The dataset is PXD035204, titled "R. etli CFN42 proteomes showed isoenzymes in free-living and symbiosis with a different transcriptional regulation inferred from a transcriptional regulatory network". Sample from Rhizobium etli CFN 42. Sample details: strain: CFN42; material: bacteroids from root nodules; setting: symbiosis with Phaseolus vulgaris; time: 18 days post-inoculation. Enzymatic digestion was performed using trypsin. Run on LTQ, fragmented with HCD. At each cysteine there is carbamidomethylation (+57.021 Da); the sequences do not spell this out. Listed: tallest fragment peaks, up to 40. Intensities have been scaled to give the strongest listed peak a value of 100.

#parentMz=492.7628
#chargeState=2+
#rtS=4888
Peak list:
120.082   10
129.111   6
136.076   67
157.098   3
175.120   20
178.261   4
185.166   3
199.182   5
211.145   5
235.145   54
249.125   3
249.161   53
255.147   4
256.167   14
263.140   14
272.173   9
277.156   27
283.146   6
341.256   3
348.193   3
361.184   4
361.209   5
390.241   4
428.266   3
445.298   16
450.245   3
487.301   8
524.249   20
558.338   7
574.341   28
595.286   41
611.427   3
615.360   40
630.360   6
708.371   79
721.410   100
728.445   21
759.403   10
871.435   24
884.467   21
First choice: IYLAYADR 0.99
Chemical formula: C46H69N11O13
Theoretical neutral mass: 983.5076 Da
Precursor mass error: +3.5 ppm
Explained intensity: 45%
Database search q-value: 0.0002
Protein: Hypothetical conserved protein (RHE_CH00257, Q2KDK6)
Position in protein: 35-42
Organism: Rhizobium etli
Precursor neutral mass: 983.511 Da
Order taken from the database: A6-D7
Peak annotations: y1 175.120, y3 361.184, y4 524.249, y5 595.286, y6 708.371, y7 871.435, b2 277.156, b3 390.241, a2 249.161, internal-YLA 348.193, imm. Y 136.076